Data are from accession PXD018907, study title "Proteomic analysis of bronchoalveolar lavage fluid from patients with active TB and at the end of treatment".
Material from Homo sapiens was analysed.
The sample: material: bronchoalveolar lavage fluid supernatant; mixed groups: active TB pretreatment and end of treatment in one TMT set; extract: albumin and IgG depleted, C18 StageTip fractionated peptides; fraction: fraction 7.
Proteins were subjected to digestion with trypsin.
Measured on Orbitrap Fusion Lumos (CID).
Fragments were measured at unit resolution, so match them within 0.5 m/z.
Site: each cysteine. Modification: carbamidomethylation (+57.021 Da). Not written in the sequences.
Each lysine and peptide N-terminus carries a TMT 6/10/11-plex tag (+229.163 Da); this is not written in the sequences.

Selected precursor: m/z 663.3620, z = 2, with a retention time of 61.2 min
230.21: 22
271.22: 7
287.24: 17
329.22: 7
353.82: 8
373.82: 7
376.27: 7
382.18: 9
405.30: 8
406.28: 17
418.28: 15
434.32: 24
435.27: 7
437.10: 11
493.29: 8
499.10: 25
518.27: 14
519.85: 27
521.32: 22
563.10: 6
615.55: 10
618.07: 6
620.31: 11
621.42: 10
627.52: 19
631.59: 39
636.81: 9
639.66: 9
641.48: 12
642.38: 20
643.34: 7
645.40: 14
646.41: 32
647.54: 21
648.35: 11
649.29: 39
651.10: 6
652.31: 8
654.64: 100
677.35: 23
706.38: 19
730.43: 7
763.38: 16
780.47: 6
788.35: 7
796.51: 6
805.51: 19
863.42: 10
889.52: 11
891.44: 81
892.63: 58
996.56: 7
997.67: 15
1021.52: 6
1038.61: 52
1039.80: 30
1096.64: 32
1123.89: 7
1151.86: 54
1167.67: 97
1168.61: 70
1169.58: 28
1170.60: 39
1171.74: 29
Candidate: GFSQGGQFLR
Chance of being right: 0.99
Monoisotopic mass: 1324.7091 Da | Precursor error: +0.3 ppm | Explained intensity: 41% | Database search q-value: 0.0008 | Protein match: Palmitoyl-protein thioesterase 1 (PPT1, P50897) | Residues: 113-122 | Protein's organism: Homo sapiens | Peptide ends: one end was not made by the enzyme
Fragment ions:
m/z 271.22: y(2)-NH3
m/z 287.24: b(1)
m/z 406.28: a(2)
m/z 418.28: y(3)-NH3
m/z 434.32: b(2)
m/z 493.29: a(3)
m/z 521.32: b(3)
m/z 620.31: y(5)
m/z 649.29: b(4)
m/z 654.64: precursor-H2O++
m/z 677.35: y(6)
m/z 706.38: b(5)
m/z 763.38: b(6)
m/z 788.35: y(7)-NH3
m/z 805.51: y(7)
m/z 891.44: b(7)
m/z 1038.61: b(8)
m/z 1039.80: b(8) isotope
m/z 1151.86: b(9)